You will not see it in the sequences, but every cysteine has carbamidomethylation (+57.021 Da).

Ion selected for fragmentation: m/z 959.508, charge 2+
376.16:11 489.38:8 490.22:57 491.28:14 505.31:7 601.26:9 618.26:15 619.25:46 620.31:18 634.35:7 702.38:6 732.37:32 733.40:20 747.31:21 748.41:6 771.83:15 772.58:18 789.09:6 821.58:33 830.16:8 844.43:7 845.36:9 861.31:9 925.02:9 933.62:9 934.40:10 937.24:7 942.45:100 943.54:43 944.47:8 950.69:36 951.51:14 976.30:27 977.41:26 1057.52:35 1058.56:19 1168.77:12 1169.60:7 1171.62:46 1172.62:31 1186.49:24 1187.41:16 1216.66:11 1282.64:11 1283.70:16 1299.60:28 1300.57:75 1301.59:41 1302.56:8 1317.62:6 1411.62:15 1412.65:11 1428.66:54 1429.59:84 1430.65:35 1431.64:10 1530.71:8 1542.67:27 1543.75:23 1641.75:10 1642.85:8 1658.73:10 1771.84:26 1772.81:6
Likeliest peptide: IYVLEENDPILETEIK
Certainty: 99%
Other candidates: none
Formula: C87H140N18O30
Share of listed intensity explained: 84%
Bond coverage: 13 of 15
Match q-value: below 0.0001
Observed mass: 1917.001 Da
Stretches of unproven order: I1-Y2, T13-E14
Peaks accounted for: 376.16: b3, 489.38: b4, 490.22: y4, 491.28: y4+i, 601.26: y5-H2O or b5-NH3, 618.26: b5, 619.25: y5, 620.31: y5+i, 732.37: y6, 733.40: y6+i, 747.31: b6, 748.41: b6+i, 771.83: y13²⁺, 821.58: y14²⁺, 844.43: b7-NH3, 845.36: y7, 861.31: b7, 942.45: y8, 943.54: y8+i, 950.69: p-H2O²⁺, 976.30: b8, 1057.52: y9, 1058.56: y9+i, 1171.62: y10, 1172.62: y10+i, 1186.49: b10, 1187.41: b10+i, 1282.64: b11-NH3 or y11-H2O, 1299.60: b11, 1300.57: y11, 1301.59: y11+i, 1411.62: b12-NH3 or y12-H2O, 1428.66: b12, 1429.59: y12, 1430.65: y12+i, 1542.67: y13, 1543.75: y13+i, 1641.75: y14, 1642.85: y14+i, 1658.73: b14, 1771.84: b15, 1772.81: b15+i

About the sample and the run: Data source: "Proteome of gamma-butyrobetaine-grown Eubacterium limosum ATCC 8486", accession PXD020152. The specimen is from Eubacterium limosum. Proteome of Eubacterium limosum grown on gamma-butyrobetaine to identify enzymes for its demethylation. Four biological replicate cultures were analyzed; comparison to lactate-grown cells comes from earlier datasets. Conditions of this sample: strain: ATCC 8486; genome: CP019962.1; material: cells; treatment: gamma-butyrobetaine as growth substrate; dose: 50 mM; medium: defined anaerobic low salt medium. The protease here was trypsin. The spectra were recorded on Orbitrap Fusion. Fragment tolerance: 0.5 m/z.